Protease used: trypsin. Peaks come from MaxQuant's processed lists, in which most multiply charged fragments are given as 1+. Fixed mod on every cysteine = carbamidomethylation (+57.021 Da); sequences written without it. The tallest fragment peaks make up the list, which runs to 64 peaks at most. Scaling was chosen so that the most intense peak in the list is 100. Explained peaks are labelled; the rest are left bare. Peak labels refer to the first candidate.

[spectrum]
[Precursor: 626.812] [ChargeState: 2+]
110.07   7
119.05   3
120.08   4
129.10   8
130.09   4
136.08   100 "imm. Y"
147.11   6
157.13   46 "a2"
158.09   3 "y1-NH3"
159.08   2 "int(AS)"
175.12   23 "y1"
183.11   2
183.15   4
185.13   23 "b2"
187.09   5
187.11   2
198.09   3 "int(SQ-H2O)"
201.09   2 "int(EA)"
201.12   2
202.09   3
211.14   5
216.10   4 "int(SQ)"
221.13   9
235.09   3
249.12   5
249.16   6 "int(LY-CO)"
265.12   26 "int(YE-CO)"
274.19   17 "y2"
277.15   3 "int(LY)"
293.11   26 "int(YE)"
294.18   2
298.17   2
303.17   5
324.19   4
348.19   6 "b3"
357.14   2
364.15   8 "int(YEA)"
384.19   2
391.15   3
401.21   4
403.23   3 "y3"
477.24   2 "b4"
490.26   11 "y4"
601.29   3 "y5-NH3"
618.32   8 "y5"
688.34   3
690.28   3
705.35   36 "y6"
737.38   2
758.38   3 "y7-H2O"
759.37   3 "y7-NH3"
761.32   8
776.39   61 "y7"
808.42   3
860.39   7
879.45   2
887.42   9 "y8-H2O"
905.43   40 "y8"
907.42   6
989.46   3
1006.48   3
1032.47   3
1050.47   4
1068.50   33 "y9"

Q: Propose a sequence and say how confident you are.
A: ALYEASQSEVR (0.99)

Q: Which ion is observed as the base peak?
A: m/z: 136.08 | Ion: imm. Y | Description: the immonium ion of tyrosine

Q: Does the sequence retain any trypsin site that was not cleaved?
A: Count: 0.

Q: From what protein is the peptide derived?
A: Protein phosphatase 1 regulatory subunit 12B isoform X1 (LOC118266750, A0A9R0D0Q1, Spodoptera frugiperda), residues 804 to 814 (not unique: other genes encoding it, 1).

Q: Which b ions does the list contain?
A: b2, b3 and b4.